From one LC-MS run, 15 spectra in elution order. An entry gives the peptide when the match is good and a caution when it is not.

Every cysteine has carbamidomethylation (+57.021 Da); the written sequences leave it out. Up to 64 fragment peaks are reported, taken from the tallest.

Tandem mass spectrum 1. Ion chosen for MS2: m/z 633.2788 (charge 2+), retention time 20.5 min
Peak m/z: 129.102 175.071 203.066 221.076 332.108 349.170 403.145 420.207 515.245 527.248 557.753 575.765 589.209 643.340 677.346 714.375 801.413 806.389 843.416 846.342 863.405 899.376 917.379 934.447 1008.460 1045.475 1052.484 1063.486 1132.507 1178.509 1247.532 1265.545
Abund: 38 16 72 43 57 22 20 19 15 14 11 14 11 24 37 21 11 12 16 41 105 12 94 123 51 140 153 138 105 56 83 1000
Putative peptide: SDEAGEKEAKSD, very high
Precursor mass error: +0.9 ppm
Bonds covered: 10 of 11
Precursor neutral mass: 1264.543 Da
Ions assigned: 221.076 [y2], 349.170 [y3], 420.207 [y4], 677.346 [y6], 806.389 [y7], 863.405 [y8], 934.447 [y9], 1063.486 [y10], 1178.509 [y11], 203.066 [b2], 332.108 [b3], 403.145 [b4], 589.209 [b6], 846.342 [b8], 917.379 [b9], 1045.475 [b10], 1132.507 [b11], 899.376 [b9-18], 557.753 [b11-18^2+], 175.071 [a2], 1265.545 [p]

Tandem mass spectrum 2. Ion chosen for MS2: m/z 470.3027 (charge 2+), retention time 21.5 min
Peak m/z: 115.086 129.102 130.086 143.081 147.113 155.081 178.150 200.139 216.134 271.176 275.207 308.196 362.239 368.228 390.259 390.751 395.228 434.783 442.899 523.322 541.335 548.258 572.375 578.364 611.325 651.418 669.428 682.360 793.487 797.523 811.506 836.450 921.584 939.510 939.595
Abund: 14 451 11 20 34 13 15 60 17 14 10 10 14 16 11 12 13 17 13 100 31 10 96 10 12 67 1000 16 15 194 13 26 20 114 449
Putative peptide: AAKPPISKK, very high
Precursor mass error: -0.5 ppm
Bonds covered: 7 of 8
Precursor neutral mass: 938.591 Da
Ions assigned: 147.113 [y1], 275.207 [y2], 362.239 [y3], 572.375 [y5], 669.428 [y6], 797.523 [y7], 434.783 [y8^2+], 143.081 [b2], 271.176 [b3], 368.228 [b4], 578.364 [b6], 793.487 [b8], 129.102 [y1-18], 130.086 [y1-17], 651.418 [y6-18], 390.259 [y7-18^2+], 390.751 [y7-17^2+], 115.086 [a2], 939.595 [p], 200.139 [int AK], 216.134 [int SK], 308.196 [int PPI], 395.228 [int PPIS], 523.322 [int PPISK]

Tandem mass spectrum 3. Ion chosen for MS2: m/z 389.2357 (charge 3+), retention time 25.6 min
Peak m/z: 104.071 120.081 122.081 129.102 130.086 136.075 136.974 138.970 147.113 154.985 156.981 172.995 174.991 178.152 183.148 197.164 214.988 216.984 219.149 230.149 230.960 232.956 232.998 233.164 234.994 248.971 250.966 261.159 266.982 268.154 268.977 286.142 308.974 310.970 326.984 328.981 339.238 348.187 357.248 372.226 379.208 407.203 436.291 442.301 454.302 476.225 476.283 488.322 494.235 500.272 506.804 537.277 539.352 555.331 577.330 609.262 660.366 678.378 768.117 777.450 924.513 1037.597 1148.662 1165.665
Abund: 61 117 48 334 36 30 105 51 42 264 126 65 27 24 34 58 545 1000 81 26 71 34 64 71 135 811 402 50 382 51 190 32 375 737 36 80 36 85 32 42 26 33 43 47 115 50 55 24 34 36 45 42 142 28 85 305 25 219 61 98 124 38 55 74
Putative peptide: KIFVTTKNSK, high
Precursor mass error: -1.2 ppm
Bonds covered: 8 of 9
Precursor neutral mass: 1164.685 Da
Ions assigned: 147.113 [y1], 348.187 [y3], 476.283 [y4], 577.330 [y5], 678.378 [y6], 777.450 [y7], 924.513 [y8], 1037.597 [y9], 488.322 [b4], 129.102 [y1-18], 130.086 [y1-17], 660.366 [y6-18], 372.226 [b3-17], 120.081 [F immonium]

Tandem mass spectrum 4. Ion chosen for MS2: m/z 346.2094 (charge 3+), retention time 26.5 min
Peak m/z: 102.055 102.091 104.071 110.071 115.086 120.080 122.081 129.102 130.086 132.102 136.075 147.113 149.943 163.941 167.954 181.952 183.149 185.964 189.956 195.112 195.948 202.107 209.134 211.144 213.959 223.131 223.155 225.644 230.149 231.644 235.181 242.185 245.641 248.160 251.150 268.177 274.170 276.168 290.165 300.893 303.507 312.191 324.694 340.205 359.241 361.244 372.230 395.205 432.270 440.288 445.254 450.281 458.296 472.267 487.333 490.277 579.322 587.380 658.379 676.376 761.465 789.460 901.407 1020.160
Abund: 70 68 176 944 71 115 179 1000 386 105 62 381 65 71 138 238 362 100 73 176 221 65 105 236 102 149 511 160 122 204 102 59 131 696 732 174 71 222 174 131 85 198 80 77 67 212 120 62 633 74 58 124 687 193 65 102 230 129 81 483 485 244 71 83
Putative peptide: HLKAEPLTK, very high
Precursor mass error: -1.3 ppm
Bonds covered: 7 of 8
Precursor neutral mass: 1035.606 Da
Ions assigned: 147.113 [y1], 248.160 [y2], 361.244 [y3], 458.296 [y4], 658.379 [y6], 251.150 [b2], 450.281 [b4], 225.644 [b4^2+], 579.322 [b5], 290.165 [b5^2+], 676.376 [b6], 789.460 [b7], 129.102 [y1-18], 130.086 [y1-17], 230.149 [y2-18], 440.288 [y4-18], 432.270 [b4-18], 223.155 [a2], 761.465 [a7], 340.205 [p-18^3+], 183.149 [int PL-28], 211.144 [int PL], 242.185 [int LK], 312.191 [int PLT], 102.055 [E immonium], 110.071 [H immonium]

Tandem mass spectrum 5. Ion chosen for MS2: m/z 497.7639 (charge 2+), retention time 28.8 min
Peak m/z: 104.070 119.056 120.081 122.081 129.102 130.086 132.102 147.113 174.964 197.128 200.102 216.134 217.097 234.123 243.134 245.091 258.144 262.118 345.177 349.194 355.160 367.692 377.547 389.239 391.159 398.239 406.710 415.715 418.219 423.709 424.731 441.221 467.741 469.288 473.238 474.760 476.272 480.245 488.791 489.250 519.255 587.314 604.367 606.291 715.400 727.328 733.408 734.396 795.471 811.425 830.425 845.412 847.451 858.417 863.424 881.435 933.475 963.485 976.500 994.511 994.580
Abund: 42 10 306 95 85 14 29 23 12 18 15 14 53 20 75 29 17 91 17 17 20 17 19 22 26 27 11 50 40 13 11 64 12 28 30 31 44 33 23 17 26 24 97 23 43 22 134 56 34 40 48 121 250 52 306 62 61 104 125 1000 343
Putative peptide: FNEKSKEL, very high
Precursor mass error: +0.1 ppm
Bonds covered: 7 of 7
Precursor neutral mass: 993.513 Da
Ions assigned: 132.102 [y1], 389.239 [y3], 476.272 [y4], 604.367 [y5], 733.408 [y6], 847.451 [y7], 262.118 [b2], 391.159 [b3], 519.255 [b4], 606.291 [b5], 367.692 [b6^2+], 863.424 [b7], 243.134 [y2-18], 715.400 [y6-18], 830.425 [y7-17], 415.715 [y7-17^2+], 245.091 [b2-17], 845.412 [b7-18], 234.123 [a2], 489.250 [p-17^2+], 216.134 [int KS], 258.144 [int EK], 345.177 [int EKS], 120.081 [F immonium]

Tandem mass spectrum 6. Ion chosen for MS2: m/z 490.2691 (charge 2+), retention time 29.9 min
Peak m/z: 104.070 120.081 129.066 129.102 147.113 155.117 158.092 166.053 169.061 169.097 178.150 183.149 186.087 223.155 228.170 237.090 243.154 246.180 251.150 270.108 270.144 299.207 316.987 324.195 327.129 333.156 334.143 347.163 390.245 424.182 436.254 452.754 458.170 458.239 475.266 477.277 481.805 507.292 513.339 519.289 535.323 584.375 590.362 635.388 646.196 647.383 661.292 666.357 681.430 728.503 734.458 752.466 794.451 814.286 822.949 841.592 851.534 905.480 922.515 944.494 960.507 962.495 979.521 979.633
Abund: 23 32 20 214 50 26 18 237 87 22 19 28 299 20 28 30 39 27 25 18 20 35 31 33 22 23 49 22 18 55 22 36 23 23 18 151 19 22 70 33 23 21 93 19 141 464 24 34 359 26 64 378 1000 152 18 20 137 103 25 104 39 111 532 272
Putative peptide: GQFGLSSRK, very high
Precursor mass error: -1.1 ppm
Bonds covered: 7 of 8
Precursor neutral mass: 978.524 Da
Ions assigned: 147.113 [y1], 390.245 [y3], 477.277 [y4], 590.362 [y5], 647.383 [y6], 324.195 [y6^2+], 794.451 [y7], 922.515 [y8], 186.087 [b2], 333.156 [b3], 129.102 [y1-18], 905.480 [y8-17], 452.754 [y8-18^2+], 169.061 [b2-17], 158.092 [a2], 120.081 [F immonium]
Likely also present: KVAPAPAVVK/2 at m/z 490.32, with 228.170 [b2], 246.180 [y2], 299.207 [b3], 513.339 [y5], 584.375 [y6], 635.388 [b7], 681.430 [y7], 734.458 [b8], 752.466 [y8], 851.534 [y9]

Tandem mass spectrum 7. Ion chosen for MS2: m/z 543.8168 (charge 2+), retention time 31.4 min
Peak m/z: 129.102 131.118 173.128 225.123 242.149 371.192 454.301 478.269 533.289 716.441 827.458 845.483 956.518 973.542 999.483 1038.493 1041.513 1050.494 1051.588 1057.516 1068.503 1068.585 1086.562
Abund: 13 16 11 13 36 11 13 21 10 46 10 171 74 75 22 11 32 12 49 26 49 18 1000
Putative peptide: LQESNVRLK, low or IQEVLNRSK, very low
The evidence is split between these peptides.
Precursor neutral mass: 1085.619 Da
Ions assigned for the first candidate: 716.441 [y6], 845.483 [y7], 973.542 [y8], 242.149 [b2], 371.192 [b3], 129.102 [y1-18], 956.518 [y8-17], 478.269 [y8-18^2+], 225.123 [b2-17]

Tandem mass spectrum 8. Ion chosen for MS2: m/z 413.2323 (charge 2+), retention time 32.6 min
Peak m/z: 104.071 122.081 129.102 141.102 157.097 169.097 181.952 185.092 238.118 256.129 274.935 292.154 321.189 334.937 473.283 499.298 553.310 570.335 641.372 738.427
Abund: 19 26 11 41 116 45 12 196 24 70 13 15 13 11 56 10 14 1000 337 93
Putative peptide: SPAPGRLGA, moderate or SPAPQGRL, very low
The evidence is split between these peptides.
Precursor neutral mass: 824.450 Da
Ions assigned for the first candidate: 473.283 [y5], 570.335 [y6], 641.372 [y7], 321.189 [y7^2+], 738.427 [y8], 185.092 [b2], 256.129 [b3], 553.310 [y6-17], 238.118 [b3-18], 157.097 [a2], 141.102 [int PA-28], 169.097 [int PA]

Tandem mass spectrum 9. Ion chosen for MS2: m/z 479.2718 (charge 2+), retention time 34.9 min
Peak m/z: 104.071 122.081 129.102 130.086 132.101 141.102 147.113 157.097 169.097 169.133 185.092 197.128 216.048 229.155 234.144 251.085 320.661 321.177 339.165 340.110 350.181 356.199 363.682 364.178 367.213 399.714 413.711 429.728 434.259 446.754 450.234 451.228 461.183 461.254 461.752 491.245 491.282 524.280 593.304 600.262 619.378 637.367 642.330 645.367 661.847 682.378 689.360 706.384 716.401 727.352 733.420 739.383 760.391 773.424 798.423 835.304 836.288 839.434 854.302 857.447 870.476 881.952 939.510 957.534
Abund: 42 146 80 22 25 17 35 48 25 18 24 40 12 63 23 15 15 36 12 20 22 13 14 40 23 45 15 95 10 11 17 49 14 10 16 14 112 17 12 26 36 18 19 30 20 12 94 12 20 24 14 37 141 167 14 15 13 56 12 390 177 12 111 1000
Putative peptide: (pyro)-QLNKGLSSK, high
Precursor mass error: -0.1 ppm
Bonds covered: 7 of 8
Precursor neutral mass: 956.529 Da
Ions assigned: 147.113 [y1], 234.144 [y2], 321.177 [y3], 434.259 [y4], 491.282 [y5], 619.378 [y6], 733.420 [y7], 367.213 [y7^2+], 339.165 [b3], 524.280 [b5], 637.367 [b6], 129.102 [y1-18], 130.086 [y1-17], 716.401 [y7-17], 450.234 [b4-17], 706.384 [b7-18], 197.128 [a2], 957.534 [p]
Likely also present: SPGAGRNSVL/2 at m/z 479.26, with 132.101 [y1], 185.092 [b2], 645.367 [y6], 727.352 [b8], 773.424 [y8], 870.476 [y9]

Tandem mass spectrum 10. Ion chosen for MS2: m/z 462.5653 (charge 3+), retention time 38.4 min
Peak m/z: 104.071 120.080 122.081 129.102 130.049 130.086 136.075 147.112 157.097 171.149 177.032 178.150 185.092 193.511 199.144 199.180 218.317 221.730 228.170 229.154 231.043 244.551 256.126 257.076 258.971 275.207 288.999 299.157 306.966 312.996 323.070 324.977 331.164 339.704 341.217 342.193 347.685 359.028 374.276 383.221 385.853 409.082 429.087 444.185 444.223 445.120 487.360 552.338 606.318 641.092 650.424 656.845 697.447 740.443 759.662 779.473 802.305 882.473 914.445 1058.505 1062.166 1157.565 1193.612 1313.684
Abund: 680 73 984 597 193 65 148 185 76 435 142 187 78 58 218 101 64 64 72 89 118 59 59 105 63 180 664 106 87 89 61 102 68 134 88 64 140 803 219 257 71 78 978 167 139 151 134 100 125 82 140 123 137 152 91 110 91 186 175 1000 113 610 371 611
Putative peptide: not identified
Precursor neutral mass: 1384.674 Da

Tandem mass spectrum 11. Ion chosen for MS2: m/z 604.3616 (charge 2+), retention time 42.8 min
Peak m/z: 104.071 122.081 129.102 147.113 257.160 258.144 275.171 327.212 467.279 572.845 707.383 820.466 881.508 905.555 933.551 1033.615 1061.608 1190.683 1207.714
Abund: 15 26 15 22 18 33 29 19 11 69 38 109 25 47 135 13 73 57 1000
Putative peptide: GLRPGPELIQK, very high
Precursor mass error: +0.2 ppm
Bonds covered: 5 of 10
Precursor neutral mass: 1206.709 Da
Ions assigned: 147.113 [y1], 275.171 [y2], 881.508 [y8], 327.212 [b3], 707.383 [b7], 820.466 [b8], 933.551 [b9], 467.279 [b9^2+], 1061.608 [b10], 129.102 [y1-18], 257.160 [y2-18], 258.144 [y2-17], 905.555 [a9], 1033.615 [a10], 1207.714 [p]

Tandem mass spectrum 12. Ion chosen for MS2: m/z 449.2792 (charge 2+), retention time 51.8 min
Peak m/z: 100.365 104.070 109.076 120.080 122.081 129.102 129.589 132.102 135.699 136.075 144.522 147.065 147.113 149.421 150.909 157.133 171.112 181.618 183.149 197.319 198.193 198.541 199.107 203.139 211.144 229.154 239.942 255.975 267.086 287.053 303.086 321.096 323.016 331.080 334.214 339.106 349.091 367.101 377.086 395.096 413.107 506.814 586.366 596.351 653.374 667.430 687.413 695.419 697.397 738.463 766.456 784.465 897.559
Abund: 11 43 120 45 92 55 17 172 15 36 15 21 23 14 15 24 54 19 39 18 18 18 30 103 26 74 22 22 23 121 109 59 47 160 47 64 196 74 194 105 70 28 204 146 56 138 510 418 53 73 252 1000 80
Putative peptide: LPRASAVAL, moderate or IPSRIQAI, very low
The evidence is split between these peptides.
Precursor neutral mass: 896.544 Da
Ions assigned for the first candidate: 132.102 [y1], 203.139 [y2], 687.413 [y7], 784.465 [y8], 211.144 [b2], 596.351 [b6], 695.419 [b7], 766.456 [b8], 183.149 [a2], 738.463 [a8], 171.112 [int AV]

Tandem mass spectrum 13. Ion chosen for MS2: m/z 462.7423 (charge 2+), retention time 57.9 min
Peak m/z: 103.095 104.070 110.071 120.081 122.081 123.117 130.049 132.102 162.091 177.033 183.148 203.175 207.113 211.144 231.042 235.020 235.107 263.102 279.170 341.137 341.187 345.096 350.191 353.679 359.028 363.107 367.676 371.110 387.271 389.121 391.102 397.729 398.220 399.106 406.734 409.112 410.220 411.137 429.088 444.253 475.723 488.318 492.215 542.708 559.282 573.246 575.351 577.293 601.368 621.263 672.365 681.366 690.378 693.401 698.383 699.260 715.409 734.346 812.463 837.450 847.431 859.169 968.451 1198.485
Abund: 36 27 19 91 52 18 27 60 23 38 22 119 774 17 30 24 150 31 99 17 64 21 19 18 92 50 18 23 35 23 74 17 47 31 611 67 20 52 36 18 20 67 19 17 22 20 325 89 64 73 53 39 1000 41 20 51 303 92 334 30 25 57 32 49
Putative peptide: SFDSTVRL, very high
Precursor mass error: -1.3 ppm
Bonds covered: 6 of 7
Precursor neutral mass: 923.470 Da
Ions assigned: 132.102 [y1], 387.271 [y3], 488.318 [y4], 575.351 [y5], 690.378 [y6], 837.450 [y7], 235.107 [b2], 279.170 [y5-18^2+], 672.365 [y6-18], 410.220 [y7-18^2+], 207.113 [a2], 263.102 [int FD], 444.253 [int STVR], 120.081 [F immonium]

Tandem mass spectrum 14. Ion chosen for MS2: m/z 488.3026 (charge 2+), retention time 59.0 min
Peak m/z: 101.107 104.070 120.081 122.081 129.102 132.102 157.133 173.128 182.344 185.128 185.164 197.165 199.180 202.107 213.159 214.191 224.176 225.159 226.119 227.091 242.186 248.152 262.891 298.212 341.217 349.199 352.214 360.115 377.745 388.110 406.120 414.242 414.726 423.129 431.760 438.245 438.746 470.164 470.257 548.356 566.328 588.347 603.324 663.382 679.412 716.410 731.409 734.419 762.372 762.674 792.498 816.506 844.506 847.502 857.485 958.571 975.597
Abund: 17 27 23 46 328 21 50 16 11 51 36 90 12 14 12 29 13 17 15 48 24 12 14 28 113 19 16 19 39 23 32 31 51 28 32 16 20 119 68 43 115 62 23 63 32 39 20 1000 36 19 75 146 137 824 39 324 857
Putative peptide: KIADRFLL, very high
Precursor mass error: -0.7 ppm
Bonds covered: 5 of 7
Precursor neutral mass: 974.591 Da
Ions assigned: 132.102 [y1], 548.356 [y4], 663.382 [y5], 734.419 [y6], 847.502 [y7], 242.186 [b2], 844.506 [b7], 716.410 [y6-18], 224.176 [b2-18], 225.159 [b2-17], 414.242 [b7-17^2+], 101.107 [a1], 214.191 [a2], 816.506 [a7], 975.597 [p], 157.133 [int IA-28], 185.128 [int IA], 120.081 [F immonium]

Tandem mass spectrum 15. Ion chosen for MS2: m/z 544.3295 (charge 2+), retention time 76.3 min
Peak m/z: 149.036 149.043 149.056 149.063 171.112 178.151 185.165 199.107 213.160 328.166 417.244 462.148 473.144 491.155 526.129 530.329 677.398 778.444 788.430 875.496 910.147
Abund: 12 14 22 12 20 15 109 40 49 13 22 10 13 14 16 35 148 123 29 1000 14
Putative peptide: VLPTFILER, very high
Precursor mass error: +0.7 ppm
Bonds covered: 5 of 8
Precursor neutral mass: 1086.644 Da
Ions assigned: 417.244 [y3], 530.329 [y4], 677.398 [y5], 778.444 [y6], 875.496 [y7], 213.160 [b2], 185.165 [a2], 171.112 [int PT-28], 199.107 [int PT]

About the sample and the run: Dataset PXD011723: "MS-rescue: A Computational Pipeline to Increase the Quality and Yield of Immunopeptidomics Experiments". The sample analysed here came from Homo sapiens. Recorded for this sample: strain: Jurkat; material: cells; health: T-cell acute lymphoblastic leukemia; treatment: lysis with sodium deoxycholate; dose: 0.25% (w/v); extract: HLA class I immunoprecipitation (W6/32); fraction: pooled odd fractions. No protease was added before measurement. Data were collected on Orbitrap Fusion Lumos.